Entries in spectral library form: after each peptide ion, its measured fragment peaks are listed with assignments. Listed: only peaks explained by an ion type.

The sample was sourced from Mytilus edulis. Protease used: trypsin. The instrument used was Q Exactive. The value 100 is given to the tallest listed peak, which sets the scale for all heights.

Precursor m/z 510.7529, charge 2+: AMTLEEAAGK
1) 74.06	18 (imm(T))
2) 84.04	21 (imm(E-H2O))
3) 84.08	48 (imm(K-NH3))
4) 86.10	95 (imm(L/I))
5) 101.07	13 (internal AG-CO)
6) 101.11	4 (imm(K))
7) 102.05	18 (imm(E))
8) 104.05	33 (imm(M))
9) 129.07	3 (internal AG)
10) 129.10	60 (y1-H2O+)
11) 130.09	13 (y1-NH3+)
12) 147.11	30 (y1+)
13) 175.09	100 (a2+)
14) 186.12	9 (y2-H2O+)
15) 187.11	3 (y2-NH3+)
16) 187.14	50 (internal TL-CO)
17) 197.13	10 (internal TL-H2O)
18) 201.09	4 (internal EA)
19) 203.08	47 (b2+)
20) 204.13	36 (y2+)
21) 205.10	3 (internal MT-CO)
22) 215.08	3 (internal MT-H2O)
23) 215.14	25 (internal TL)
24) 233.09	4 (internal MT)
25) 241.08	3 (internal EE-H2O)
26) 243.13	10 (internal LE)
27) 259.09	8 (internal EE)
28) 275.17	35 (y3+)
29) 286.12	13 (b3-H2O+)
30) 304.13	13 (b3+)
31) 312.12	8 (internal EEA-H2O)
32) 330.13	11 (internal EEA)
33) 344.18	4 (internal TLE)
34) 346.21	30 (y4+)
35) 400.71	2 (y8-H2O++)
36) 443.21	2 (internal LEEA)
37) 457.23	8 (y5-H2O+)
38) 466.23	12 (y9-H2O++)
39) 466.72	2 (y9-NH3++)
40) 475.25	31 (y5+)
41) 501.75	4 (precursor-H2O++)
42) 586.28	13 (y6-H2O+)
43) 604.29	65 (y6+)
44) 717.38	44 (y7+)
45) 728.33	3 (b7-H2O+)
46) 818.42	75 (y8+)
Confidence in the match: 0.99

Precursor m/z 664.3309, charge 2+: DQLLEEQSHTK
1) 102.05	3 (imm(E))
2) 110.07	23 (imm(H))
3) 129.10	30 (y1-H2O+)
4) 130.09	35 (y1-NH3+)
5) 147.11	21 (y1+)
6) 216.10	11 (a2+)
7) 226.08	10 (b2-H2O+)
8) 227.06	11 (b2-NH3+)
9) 230.15	5 (y2-H2O+)
10) 244.09	100 (b2+)
11) 248.16	20 (y2+)
12) 340.15	5 (b3-NH3+)
13) 357.18	24 (b3+)
14) 367.21	2 (y3-H2O+)
15) 385.22	5 (y3+)
16) 472.25	6 (y4+)
17) 600.31	4 (y5+)
18) 729.35	15 (y6+)
19) 840.38	13 (y7-H2O+)
20) 858.39	37 (y7+)
21) 953.47	13 (y8-H2O+)
22) 971.48	42 (y8+)
23) 1084.56	19 (y9+)
Confidence in the match: 0.99

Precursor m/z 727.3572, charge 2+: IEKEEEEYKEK
1) 129.10	100 (y1-H2O+)
2) 147.11	11 (y1+)
3) 215.14	25 (a2+)
4) 243.13	10 (b2+)
5) 258.14	26 (y2-H2O+)
6) 276.15	8 (y2+)
7) 370.12	6 (internal EEE-H2O)
8) 388.13	6 (internal EEE)
9) 404.25	6 (y3+)
10) 500.26	10 (b4+)
11) 567.31	11 (y4+)
12) 597.29	6 (y9-H2O++)
13) 606.29	56 (y9++)
14) 661.80	21 (y10-H2O++)
15) 670.80	19 (y10++)
16) 696.35	7 (y5+)
17) 718.84	9 (precursor-NH3++)
18) 825.39	7 (y6+)
19) 936.42	12 (y7-H2O+)
20) 954.44	33 (y7+)
21) 1065.46	21 (y8-H2O+)
22) 1066.45	10 (y8-NH3+)
23) 1083.48	57 (y8+)
Confidence in the match: 0.99